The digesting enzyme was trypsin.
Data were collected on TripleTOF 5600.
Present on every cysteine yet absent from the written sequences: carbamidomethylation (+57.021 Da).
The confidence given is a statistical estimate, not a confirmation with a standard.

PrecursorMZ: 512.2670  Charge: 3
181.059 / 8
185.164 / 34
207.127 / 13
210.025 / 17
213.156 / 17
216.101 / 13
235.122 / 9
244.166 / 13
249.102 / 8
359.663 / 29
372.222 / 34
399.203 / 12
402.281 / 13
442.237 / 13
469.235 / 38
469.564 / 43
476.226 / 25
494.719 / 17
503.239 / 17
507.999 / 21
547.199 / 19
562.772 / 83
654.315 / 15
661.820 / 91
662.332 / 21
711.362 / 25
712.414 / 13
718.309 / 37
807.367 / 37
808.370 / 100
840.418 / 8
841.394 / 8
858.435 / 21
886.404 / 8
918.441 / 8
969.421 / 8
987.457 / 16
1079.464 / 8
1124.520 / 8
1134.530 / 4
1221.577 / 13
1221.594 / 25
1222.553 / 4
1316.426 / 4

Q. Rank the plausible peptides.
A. IVTPHEQNTSPSPK
Confidence in the match: 0.99

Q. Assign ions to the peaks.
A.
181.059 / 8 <?>
185.164 / 34 <a2>
207.127 / 13 <?>
210.025 / 17 <?>
213.156 / 17 <b2>
216.101 / 13 <?>
235.122 / 9 <?>
244.166 / 13 <y2>
249.102 / 8 <?>
359.663 / 29 <?>
372.222 / 34 <?>
399.203 / 12 <?>
402.281 / 13 <?>
442.237 / 13 <?>
469.235 / 38 <?>
469.564 / 43 <?>
476.226 / 25 <?>
494.719 / 17 <?>
503.239 / 17 <?>
507.999 / 21 <?>
547.199 / 19 <?>
562.772 / 83 <y10 2+>
654.315 / 15 <?>
661.820 / 91 <y12 2+>
662.332 / 21 <?>
711.362 / 25 <y13 2+>
712.414 / 13 <?>
718.309 / 37 <?>
807.367 / 37 <?>
808.370 / 100 <?>
840.418 / 8 <y8-H2O>
841.394 / 8 <y8-NH3>
858.435 / 21 <y8>
886.404 / 8 <?>
918.441 / 8 <?>
969.421 / 8 <?>
987.457 / 16 <y9>
1079.464 / 8 <?>
1124.520 / 8 <y10>
1134.530 / 4 <?>
1221.577 / 13 <?>
1221.594 / 25 <y11>
1222.553 / 4 <?>
1316.426 / 4 <?>